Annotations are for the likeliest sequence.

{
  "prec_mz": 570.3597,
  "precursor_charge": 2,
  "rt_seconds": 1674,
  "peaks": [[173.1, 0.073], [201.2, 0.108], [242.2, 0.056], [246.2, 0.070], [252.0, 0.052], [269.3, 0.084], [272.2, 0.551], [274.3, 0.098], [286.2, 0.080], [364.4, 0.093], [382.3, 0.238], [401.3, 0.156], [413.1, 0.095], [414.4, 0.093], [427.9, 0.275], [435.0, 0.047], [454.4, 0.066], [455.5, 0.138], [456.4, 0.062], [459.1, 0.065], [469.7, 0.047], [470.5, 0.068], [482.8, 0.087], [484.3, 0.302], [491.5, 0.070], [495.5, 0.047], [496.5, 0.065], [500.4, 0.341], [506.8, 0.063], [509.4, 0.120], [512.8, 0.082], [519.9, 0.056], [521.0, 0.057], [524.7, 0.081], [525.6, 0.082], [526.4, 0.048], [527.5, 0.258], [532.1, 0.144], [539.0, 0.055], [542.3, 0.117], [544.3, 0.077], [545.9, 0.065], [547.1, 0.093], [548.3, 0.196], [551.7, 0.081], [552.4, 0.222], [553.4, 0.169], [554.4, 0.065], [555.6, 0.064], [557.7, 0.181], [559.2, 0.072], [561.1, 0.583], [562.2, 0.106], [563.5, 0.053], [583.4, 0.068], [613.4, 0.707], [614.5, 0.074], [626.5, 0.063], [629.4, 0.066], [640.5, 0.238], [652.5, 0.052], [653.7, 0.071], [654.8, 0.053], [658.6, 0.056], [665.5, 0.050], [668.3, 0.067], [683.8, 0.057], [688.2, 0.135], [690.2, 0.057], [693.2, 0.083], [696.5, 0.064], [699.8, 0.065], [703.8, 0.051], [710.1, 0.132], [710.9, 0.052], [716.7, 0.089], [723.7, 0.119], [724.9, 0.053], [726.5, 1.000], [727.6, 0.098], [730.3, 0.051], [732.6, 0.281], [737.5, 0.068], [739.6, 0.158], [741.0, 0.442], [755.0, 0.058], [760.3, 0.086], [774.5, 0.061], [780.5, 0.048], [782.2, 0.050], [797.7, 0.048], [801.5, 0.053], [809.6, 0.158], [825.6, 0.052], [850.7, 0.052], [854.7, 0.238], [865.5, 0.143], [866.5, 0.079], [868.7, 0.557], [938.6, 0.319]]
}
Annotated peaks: 272.2 y2 | 401.3 y3 | 500.4 y4 | 613.4 y5 | 726.5 y6 | 854.7 y7 | 427.9 y7++ | 484.3 y8++ | 173.1 b2 | 286.2 b3 | 414.4 b4 | 527.5 b5 | 640.5 b6 | 739.6 b7 | 868.7 b8 | 509.4 b5-H2O | 850.7 b8-H2O | 561.1 precursor-H2O++ | 614.5 y5 iso1 | 727.6 y6 iso1
Candidate peptides:
1. TAIKLIVEPR - near certain, 99%
Modified residues: none | Chemical formula: C52H94N14O14 | Monoisotopic mass: 1138.7074 Da | Share of listed intensity explained: 45% | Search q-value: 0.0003 | Protein match: Stage V sporulation protein S (spoVS, P45693) | Organism: Bacillus subtilis | Order taken from the database: T1-A2, P9-R10

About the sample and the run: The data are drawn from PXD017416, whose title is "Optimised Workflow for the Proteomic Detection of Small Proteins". The sample analysed here came from Bacillus subtilis subsp. subtilis str. 168. Conditions of this sample: strain: 168 trp+; material: cells (intracellular proteins); extract: Arg-C digest; method: LTQ Orbitrap Elite, CID. MS2 fragmentation method: CID. Fragments were measured at unit resolution, so match them within 0.5 m/z.